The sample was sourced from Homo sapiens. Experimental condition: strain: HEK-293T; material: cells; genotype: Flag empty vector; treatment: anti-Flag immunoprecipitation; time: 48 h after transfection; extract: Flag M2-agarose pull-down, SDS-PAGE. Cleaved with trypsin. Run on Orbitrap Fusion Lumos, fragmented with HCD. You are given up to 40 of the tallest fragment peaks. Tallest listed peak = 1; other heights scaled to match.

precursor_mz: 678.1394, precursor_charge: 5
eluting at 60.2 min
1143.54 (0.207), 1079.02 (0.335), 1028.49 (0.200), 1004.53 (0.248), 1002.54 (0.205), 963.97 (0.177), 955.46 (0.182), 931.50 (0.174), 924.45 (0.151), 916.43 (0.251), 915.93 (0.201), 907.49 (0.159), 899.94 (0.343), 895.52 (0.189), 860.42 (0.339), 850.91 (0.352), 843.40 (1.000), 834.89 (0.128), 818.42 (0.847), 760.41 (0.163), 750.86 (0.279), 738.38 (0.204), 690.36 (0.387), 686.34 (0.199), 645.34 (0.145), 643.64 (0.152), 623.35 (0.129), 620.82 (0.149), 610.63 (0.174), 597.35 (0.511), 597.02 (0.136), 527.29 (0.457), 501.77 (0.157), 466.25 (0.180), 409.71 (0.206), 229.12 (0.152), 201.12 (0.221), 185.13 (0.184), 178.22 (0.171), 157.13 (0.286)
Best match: RLEAGYQIAVETEQIGQEMLENLSHDREK
Probability correct: 99%
Theoretical neutral mass: 3385.6572 Da; Intensity explained: 64%; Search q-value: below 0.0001; Organism: Homo sapiens; Precursor neutral mass: 3385.661 Da; Stretches of unproven order: R1-G5, G16-Q17, L20-K29
Peaks accounted for:
int IA-CO	157.13
int IA	185.13
int LS	201.12
int VE	229.12
b7^2	409.71
b8^2	466.25
b9^2	501.77
b5	527.29
y10^2	620.82
y11^2	686.34
b6	690.36
y12^2	750.86
b7	818.42
y14-NH3^2	834.89
y14^2	843.40
y15^2	899.94
b8	931.50
y16-NH3^2	955.46
y16^2	963.97
b9	1002.54
y17^2	1028.49
y18^2	1079.02
y19^2	1143.54